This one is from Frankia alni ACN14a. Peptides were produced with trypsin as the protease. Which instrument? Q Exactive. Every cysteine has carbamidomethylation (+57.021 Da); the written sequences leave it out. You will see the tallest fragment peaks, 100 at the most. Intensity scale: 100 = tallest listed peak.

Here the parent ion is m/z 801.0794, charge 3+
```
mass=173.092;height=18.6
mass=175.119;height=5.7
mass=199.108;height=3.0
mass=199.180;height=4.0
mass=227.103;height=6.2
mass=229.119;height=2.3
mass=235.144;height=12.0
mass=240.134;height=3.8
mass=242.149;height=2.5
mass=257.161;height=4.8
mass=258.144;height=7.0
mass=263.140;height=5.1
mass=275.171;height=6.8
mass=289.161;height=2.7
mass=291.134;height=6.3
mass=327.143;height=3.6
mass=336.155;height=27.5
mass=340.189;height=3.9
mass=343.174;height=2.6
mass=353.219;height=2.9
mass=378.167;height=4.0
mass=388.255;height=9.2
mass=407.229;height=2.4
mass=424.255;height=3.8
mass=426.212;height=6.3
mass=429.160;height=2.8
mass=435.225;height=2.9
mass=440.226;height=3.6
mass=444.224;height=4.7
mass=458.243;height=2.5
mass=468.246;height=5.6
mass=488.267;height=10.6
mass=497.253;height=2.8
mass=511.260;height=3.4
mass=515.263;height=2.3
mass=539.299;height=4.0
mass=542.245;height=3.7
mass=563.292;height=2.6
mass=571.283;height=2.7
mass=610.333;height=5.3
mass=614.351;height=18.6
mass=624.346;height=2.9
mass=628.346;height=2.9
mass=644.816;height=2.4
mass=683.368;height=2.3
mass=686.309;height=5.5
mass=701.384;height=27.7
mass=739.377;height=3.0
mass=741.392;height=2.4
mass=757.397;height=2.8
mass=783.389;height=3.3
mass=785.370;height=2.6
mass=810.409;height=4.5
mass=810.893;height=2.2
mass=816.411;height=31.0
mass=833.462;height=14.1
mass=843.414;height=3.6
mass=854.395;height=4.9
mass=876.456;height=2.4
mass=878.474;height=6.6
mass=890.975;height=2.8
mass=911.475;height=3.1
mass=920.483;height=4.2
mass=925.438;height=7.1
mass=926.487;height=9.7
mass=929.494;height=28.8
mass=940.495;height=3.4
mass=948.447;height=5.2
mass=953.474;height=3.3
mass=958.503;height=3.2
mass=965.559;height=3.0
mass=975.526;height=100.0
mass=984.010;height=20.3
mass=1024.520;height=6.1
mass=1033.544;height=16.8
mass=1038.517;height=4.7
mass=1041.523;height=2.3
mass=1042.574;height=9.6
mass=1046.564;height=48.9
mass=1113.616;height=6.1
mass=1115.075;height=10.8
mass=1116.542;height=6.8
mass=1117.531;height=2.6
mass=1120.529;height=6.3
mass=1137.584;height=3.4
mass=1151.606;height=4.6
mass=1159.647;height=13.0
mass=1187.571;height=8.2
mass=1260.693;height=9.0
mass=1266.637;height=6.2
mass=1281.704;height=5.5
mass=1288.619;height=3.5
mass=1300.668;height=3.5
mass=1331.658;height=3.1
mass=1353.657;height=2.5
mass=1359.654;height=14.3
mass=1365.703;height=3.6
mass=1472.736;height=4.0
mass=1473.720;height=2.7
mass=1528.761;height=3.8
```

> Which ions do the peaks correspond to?
275.171  y2
388.255  y3
614.351  y5
701.384  y6
816.411  y7
929.494  y8
1042.574  y9
1113.616  y10
1281.704  y12
833.462  y15²⁺
890.975  y16²⁺
926.487  y17²⁺
984.010  y18²⁺
1033.544  y19²⁺
1115.075  y20²⁺
173.092  b2
336.155  b3
435.225  b4
1120.529  b10
1288.619  b12
644.816  b12²⁺
1359.654  b13
1472.736  b14
257.161  y2-H2O
258.144  y2-NH3
683.368  y6-H2O
407.229  a4
1331.658  a13
199.108  internal PE-CO
227.103  internal PE
229.119  internal DL
235.144  internal YV-CO
240.134  internal PAA
242.149  internal LQ
263.140  internal YV
340.189  internal PEL
353.219  internal PAAI
378.167  internal YVD
429.160  internal DSPE
440.226  internal RDPA
468.246  internal PELQ

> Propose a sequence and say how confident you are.
TAYVDADLRDPAAILDSPELQK
Estimated probability: 99%

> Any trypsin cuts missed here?
1, C-terminal to R9.

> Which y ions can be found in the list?
y2, y3, y5, y6, y7, y8, y9, y10, y12, y15, y16, y17, y18, y19 and y20.